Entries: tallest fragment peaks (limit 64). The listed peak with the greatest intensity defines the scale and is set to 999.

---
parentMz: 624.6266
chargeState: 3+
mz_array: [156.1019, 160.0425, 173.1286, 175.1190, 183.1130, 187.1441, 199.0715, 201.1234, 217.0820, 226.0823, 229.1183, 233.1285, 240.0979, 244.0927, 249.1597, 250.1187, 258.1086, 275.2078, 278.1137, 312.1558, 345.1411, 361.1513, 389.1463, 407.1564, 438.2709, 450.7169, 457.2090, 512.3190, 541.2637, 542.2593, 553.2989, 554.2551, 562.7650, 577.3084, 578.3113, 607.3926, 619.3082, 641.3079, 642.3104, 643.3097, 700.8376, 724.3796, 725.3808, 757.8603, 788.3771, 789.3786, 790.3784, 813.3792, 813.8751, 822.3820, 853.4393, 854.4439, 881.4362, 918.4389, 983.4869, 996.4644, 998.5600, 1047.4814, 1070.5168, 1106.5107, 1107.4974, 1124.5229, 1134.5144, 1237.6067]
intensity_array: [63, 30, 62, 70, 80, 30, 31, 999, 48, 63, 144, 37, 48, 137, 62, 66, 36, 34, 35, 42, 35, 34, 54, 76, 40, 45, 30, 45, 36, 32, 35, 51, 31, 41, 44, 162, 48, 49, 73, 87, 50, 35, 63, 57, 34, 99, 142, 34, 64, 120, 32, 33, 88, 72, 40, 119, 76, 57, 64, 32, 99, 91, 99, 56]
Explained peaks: 275.2078 (y2 +KK), 438.2709 (y3 +Y), 553.2989 (y4 +D), 881.4362 (y7 +GK[Formyl]D), 996.4644 (y8 +D), 1124.5229 (y9 +Q), 562.7650 (y9^2), 1237.6067 (y10 +I), 619.3082 (y10^2), 700.8376 (y11^2 +Y), 757.8603 (y12^2 +N), 822.3820 (y13^2 +E), 229.1183 (b2 +DI), 1106.5107 (y9-H2O), 1107.4974 (y9-NH3), 554.2551 (y9-NH3^2), 813.3792 (y13-H2O^2), 813.8751 (y13-NH3^2), 201.1234 (a2), 226.0823 (int. EN-H2O), 244.0927 (int. EN), 250.1187 (int. NY-CO), 278.1137 (int. NY), 389.1463 (int. ENY-H2O), 407.1564 (int. ENY)
Assignment: DIENYIQDGK[Formyl]DDYKK
Estimated confidence: 0.85
Modified residues: formylation on K10 | Formula: C81H122N20O31 | Monoisotopic mass: 1870.8585 Da | Intensity explained: 54% | Backbone bonds with an ion: 10 of 14 | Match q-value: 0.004 | Protein: DNA repair protein RAD50 (RAD50, Q92878) | Protein positions: 960-974 | Organism: Homo sapiens | Neutral mass: 1870.858 Da | Stretches of unproven order: D1-I2, G9-D11

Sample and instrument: This one is from Homo sapiens. Sample conditions: material: purified recombinant MRN complex with ATM and DNA; strain: Expi293F (expression host); treatment: BS3 crosslinking with 80 bp dsDNA, ATP and ATM; extract: in-gel trypsin digest. Proteolysis was carried out with trypsin. Measured on Orbitrap Exploris 480. Peaks come from MaxQuant's processed lists, in which most multiply charged fragments are given as 1+.